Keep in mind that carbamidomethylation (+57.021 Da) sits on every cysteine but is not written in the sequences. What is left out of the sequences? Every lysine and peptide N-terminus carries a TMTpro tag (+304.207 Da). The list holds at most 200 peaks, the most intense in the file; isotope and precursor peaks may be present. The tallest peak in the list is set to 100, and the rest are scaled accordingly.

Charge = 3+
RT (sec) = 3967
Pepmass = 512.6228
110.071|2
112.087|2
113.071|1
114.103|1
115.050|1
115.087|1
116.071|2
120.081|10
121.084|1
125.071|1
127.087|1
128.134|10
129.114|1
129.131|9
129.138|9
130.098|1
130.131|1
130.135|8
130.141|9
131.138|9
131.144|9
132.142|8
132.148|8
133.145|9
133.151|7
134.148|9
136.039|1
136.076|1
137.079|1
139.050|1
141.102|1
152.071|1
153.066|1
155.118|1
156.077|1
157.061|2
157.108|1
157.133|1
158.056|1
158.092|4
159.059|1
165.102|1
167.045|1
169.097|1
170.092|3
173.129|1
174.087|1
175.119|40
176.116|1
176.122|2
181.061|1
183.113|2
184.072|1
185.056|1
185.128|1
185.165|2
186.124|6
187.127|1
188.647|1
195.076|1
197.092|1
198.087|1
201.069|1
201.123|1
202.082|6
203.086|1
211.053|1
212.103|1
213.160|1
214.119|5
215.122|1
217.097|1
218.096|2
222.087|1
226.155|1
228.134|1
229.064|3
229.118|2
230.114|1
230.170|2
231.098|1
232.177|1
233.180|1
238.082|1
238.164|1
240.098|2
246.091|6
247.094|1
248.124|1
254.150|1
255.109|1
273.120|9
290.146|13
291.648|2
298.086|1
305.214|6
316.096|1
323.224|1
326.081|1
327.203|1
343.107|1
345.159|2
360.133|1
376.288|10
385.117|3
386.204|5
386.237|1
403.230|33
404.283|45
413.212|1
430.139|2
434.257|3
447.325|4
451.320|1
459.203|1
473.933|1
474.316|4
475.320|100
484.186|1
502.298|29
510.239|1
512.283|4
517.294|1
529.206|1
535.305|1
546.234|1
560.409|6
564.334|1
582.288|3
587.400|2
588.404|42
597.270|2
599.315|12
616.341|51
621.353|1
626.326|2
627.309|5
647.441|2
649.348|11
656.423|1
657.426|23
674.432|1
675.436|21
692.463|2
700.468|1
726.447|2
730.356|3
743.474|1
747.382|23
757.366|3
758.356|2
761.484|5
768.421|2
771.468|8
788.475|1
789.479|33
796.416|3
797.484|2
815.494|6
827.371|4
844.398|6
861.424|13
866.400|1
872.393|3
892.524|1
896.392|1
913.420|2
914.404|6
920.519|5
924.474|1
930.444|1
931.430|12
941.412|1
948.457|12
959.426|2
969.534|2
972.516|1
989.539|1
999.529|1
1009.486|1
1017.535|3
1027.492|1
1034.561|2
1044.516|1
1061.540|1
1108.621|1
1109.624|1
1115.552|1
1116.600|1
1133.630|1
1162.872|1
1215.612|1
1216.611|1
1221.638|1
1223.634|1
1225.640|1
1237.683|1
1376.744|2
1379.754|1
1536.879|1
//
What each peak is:
mz,ion
175.12,y1 +R
290.15,y2 +D
403.23,y3 +I
502.30,y4 +V
616.34,y5 +N
747.38,y6 +M
861.42,y7 +N
948.46,y8 +S
1061.54,y9 +L
404.28,b1 +V
475.32,b2 +A
588.40,b3 +L
675.44,b4 +S
789.48,b5 +N
920.52,b6 +M
1034.56,b7 +N
1133.63,b8 +V
157.11,y1-18
158.09,y1-17
273.12,y2-17
386.20,y3-17
599.32,y5-17
730.36,y6-17
844.40,y7-17
930.44,y8-18
931.43,y8-17
1044.52,y9-17
1115.55,y10-17
657.43,b4-18
771.47,b5-18
1017.54,b7-17
1116.60,b8-17
376.29,a1
447.33,a2
560.41,a3
647.44,a4
761.48,a5
892.52,a6
157.13,AL-28 internal
173.13,LS-28 internal
174.09,SN-28 internal
183.11,LS-18 internal
184.07,SN-18 internal
185.13,AL internal
185.17,VI-28 internal
186.12,NV-28 internal
201.12,LS internal
202.08,SN internal
213.16,VI internal
214.12,NV internal
218.10,NM-28 internal
229.12,ID internal
246.09,NM internal
327.20,NVI internal
345.16,MNV internal
360.13,NMN internal
459.20,NMNV internal
112.09,immonium R-17
129.11,immonium R
305.21,intact tag
128.13,reporter ion
129.13,reporter ion
129.14,reporter ion
130.13,reporter ion
130.14,reporter ion
130.14,reporter ion
131.14,reporter ion
131.14,reporter ion
132.14,reporter ion
132.15,reporter ion
133.15,reporter ion
133.15,reporter ion
134.15,reporter ion
176.12,y1 isotope
187.13,NV-28 internal isotope
203.09,SN internal isotope
215.12,NV internal isotope
247.09,NM internal isotope
Hits:
#1 VALSNMNVIDR | 0.99
PTMs: only the fixed ones
Calculated mass: 1534.8462 Da
Precursor mass error: +0.2 ppm
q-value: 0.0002
Source protein: Aminopeptidase (Npepps, F1M9V7)
Organism: Rattus norvegicus

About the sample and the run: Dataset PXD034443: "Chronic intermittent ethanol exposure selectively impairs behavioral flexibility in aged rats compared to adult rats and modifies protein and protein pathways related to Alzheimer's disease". The material is from Rattus norvegicus. Sample conditions: material: hippocampus; time: aged (70 weeks old at start); tmt mix: ethanol gavage and water gavage rats; fraction: 7. enzyme=trypsin. The mass spectrometer was Q Exactive HF.